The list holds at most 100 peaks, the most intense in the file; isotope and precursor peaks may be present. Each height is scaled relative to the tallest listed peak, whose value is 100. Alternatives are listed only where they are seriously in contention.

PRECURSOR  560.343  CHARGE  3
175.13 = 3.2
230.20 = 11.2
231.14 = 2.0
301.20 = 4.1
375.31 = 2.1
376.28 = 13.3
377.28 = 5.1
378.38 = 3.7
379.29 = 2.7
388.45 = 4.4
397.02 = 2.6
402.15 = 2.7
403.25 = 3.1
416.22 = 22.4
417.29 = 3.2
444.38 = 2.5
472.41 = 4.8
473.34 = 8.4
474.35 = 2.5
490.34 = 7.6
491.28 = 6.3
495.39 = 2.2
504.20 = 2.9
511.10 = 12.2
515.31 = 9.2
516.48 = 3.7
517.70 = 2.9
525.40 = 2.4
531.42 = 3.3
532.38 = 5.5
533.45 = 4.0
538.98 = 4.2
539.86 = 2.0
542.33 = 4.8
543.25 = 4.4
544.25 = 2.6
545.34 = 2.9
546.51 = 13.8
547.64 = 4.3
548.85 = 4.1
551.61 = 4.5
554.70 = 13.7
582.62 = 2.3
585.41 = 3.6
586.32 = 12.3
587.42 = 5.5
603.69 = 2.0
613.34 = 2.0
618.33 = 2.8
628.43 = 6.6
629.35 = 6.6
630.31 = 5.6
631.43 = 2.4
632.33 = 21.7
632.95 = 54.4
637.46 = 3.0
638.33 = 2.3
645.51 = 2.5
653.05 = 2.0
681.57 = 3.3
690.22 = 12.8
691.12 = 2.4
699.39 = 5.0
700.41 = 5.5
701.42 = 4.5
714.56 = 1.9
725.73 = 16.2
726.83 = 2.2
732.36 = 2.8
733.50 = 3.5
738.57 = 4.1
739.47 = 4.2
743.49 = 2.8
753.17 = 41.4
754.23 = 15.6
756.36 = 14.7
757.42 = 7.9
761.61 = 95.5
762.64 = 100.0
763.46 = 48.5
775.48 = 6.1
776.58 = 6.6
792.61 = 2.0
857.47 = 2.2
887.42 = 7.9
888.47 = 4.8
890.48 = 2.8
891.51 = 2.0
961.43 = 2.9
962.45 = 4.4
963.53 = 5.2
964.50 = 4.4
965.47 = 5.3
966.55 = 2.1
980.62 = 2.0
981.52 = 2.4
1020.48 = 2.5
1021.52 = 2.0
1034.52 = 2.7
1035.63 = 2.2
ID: [TMT6plex]-ADGLLGMFLK[TMT6plex]R - 0.99
Elemental formula: C71[13C]8H133N17[15N]2O18S
Theoretical neutral mass: 1678.0006 Da
Intensity explained: 27%
Backbone bonds with an ion: 10 of 10
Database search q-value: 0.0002
Precursor neutral mass: 1678.007 Da
Fragment ions: 175.13 y1, 532.38 y2, 645.51 y3, 792.61 y4, 980.62 y6, 632.33 y9^2+, 690.22 y10^2+, 301.20 b1, 416.22 b2, 473.34 b3, 586.32 b4, 699.39 b5, 756.36 b6, 887.42 b7, 1034.52 b8, 753.17 b10^2+, 515.31 y2-NH3, 628.43 y3-NH3, 554.70 precursor-H2O^3+, 417.29 b2 13C, 474.35 b3 13C, 516.48 y2-NH3 13C, 587.42 b4 13C, 757.42 b6 13C, 888.47 b7 13C, 1035.63 b8 13C

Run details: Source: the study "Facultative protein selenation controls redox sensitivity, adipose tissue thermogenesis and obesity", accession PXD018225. Sample: Mus musculus. Protein cleavage by trypsin. Recorded with CID fragmentation (instrument: LTQ Orbitrap Velos). Fragment tolerance: 0.5 m/z.